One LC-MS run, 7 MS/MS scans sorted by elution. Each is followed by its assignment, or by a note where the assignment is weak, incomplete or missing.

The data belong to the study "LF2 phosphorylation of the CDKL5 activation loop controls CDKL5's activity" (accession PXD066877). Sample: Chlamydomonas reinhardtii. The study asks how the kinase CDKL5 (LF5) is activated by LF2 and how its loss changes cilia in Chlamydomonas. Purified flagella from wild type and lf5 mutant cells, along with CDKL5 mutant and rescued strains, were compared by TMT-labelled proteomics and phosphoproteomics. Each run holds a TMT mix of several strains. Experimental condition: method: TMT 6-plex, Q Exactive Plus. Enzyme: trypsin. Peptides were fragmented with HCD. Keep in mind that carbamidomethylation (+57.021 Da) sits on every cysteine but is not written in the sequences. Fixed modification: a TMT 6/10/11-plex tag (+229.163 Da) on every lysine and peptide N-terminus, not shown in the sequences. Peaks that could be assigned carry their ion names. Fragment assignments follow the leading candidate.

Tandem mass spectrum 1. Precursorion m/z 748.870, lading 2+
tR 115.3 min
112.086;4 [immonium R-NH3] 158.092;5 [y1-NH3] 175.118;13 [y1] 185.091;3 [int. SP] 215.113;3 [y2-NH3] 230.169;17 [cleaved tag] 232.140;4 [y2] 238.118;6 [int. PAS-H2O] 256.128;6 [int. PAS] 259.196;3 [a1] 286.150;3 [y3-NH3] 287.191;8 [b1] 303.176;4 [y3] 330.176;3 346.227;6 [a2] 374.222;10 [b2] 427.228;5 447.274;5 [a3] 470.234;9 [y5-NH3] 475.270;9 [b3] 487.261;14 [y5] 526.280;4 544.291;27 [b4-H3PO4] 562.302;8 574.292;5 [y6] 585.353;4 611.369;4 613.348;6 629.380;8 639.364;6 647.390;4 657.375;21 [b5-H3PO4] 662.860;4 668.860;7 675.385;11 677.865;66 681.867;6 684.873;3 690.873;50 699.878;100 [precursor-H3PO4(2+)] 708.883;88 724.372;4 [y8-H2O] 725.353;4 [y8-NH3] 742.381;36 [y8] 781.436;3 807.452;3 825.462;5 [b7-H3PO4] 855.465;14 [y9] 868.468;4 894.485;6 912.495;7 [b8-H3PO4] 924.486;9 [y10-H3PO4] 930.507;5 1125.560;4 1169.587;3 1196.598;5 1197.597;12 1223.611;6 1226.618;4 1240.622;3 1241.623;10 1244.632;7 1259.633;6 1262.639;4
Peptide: GSTS(+79.97)LPASPSAGR (99%)
Mods: phosphorylation on S4; Organism: Chlamydomonas reinhardtii

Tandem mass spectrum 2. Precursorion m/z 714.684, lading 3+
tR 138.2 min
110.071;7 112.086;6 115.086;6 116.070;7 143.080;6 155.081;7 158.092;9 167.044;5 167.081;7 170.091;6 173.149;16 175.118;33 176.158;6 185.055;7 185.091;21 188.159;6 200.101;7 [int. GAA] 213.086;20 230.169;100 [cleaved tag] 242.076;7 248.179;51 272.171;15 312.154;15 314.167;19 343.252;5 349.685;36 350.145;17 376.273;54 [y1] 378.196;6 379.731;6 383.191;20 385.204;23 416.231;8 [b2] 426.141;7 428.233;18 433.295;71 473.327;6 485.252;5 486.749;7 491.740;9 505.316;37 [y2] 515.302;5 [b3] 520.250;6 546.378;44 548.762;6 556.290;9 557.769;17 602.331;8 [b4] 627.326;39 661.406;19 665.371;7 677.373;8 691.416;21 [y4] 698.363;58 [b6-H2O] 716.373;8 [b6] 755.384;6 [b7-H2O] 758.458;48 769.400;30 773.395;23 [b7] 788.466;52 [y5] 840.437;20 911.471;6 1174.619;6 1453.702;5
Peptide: ADVSGGGAS(+79.97)SGGAAPSVEK (55%) / ADVSGGGASS(+79.97)GGAAPSVEK (20%) / ADVS(+79.97)GGGASSGGAAPSVEK (10%)
Organism: Chlamydomonas reinhardtii

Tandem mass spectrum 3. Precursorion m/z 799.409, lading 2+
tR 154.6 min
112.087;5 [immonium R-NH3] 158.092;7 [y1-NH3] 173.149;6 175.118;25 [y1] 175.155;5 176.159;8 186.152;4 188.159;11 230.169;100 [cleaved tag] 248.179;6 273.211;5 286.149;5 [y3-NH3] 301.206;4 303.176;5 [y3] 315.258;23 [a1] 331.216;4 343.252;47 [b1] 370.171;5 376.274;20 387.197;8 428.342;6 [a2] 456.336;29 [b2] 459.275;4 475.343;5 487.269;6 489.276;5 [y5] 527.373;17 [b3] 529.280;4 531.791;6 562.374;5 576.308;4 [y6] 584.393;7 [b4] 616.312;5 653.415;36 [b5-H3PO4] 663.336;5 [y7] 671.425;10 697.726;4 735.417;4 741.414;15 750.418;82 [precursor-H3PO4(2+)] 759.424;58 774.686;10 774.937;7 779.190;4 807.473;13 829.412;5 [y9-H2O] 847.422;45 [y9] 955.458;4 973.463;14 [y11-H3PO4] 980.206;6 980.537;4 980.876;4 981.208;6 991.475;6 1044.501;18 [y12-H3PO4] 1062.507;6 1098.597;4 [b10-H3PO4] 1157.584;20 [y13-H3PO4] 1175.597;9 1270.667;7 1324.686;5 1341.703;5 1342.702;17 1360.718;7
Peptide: LLAGS(+79.97)PSSSSVAGR (98%)
Mods: phosphorylation on S5

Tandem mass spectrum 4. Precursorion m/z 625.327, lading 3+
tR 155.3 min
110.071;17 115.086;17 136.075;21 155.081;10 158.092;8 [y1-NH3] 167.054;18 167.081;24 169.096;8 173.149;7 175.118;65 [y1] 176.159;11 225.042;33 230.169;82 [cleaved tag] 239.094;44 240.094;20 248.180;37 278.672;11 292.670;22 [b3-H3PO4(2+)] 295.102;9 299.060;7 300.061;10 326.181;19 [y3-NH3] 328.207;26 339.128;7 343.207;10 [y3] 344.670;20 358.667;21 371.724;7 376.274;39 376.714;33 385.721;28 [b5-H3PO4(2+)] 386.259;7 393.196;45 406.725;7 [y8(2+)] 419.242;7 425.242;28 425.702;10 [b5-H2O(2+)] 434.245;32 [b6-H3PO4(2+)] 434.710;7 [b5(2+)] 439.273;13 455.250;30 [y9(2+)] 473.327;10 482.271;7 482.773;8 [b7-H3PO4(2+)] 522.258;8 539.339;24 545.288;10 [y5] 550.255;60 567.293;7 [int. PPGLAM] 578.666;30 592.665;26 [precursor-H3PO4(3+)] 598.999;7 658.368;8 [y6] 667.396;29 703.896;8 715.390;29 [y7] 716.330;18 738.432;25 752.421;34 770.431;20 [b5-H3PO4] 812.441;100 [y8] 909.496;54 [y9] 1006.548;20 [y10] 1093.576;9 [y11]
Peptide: S(+79.97)REVSPPPGLAMPAR (90%) / SREVS(+79.97)PPPGLAMPAR (10%)
Mods: phosphorylation on S1; Organism: Chlamydomonas reinhardtii

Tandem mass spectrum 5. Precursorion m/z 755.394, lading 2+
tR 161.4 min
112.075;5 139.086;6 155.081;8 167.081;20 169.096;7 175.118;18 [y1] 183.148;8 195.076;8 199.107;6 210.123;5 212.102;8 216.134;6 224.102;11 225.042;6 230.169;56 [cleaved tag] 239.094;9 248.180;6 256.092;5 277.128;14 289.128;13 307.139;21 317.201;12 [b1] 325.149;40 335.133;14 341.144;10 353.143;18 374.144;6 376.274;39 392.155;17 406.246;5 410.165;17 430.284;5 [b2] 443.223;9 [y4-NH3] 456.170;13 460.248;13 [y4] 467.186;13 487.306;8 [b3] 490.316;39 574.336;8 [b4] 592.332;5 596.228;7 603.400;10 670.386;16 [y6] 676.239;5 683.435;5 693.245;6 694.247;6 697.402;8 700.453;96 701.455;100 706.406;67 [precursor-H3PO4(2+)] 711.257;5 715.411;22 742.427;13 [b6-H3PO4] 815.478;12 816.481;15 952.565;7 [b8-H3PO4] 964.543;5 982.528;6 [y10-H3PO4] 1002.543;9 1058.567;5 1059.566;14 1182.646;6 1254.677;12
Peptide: SLGSVS(+79.97)PLPSTR (98%)
Mods: phosphorylation on S6; Organism: Chlamydomonas reinhardtii

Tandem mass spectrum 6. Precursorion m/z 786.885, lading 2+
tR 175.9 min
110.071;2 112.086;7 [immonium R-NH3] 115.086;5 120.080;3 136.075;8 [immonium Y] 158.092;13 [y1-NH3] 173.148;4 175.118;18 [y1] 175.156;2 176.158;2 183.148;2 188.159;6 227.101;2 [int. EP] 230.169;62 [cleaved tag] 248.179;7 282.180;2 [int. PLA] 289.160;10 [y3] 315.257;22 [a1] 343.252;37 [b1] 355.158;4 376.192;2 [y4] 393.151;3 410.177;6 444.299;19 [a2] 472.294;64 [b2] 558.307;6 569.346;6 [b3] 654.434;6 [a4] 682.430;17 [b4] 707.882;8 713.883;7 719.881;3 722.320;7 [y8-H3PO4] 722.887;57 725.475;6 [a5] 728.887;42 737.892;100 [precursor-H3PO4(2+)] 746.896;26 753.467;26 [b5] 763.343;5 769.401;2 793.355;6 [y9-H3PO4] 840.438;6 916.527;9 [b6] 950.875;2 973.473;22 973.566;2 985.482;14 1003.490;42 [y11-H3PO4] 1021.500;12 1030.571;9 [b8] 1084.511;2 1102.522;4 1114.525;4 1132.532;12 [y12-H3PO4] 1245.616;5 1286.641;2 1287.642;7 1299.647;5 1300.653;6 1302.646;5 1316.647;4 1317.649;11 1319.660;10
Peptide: LEPLAYGGS(+79.97)SGGR (85%) / LEPLAYGGSS(+79.97)GGR (15%)
Mods: phosphorylation on S9; Organism: Chlamydomonas reinhardtii

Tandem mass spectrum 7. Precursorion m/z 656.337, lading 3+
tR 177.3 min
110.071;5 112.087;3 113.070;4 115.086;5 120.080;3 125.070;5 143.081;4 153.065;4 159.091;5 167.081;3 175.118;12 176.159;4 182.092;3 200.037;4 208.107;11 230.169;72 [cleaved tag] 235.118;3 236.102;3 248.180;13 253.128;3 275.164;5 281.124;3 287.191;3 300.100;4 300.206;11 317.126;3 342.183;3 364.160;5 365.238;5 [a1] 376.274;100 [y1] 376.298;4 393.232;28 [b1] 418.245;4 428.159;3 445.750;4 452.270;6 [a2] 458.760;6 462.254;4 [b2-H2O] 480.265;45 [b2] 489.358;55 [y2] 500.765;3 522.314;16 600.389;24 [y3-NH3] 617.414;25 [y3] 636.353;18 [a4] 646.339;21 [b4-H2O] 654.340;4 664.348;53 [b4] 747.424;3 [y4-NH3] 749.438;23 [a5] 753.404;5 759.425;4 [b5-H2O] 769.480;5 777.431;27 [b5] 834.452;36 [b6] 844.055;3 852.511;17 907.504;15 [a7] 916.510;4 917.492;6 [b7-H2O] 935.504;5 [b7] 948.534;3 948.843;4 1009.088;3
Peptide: YSPSLGTTS(+79.97)M(+15.99)QLK (55%) / YSPSLGTT(+79.97)SM(+15.99)QLK (45%)
Organism: Chlamydomonas reinhardtii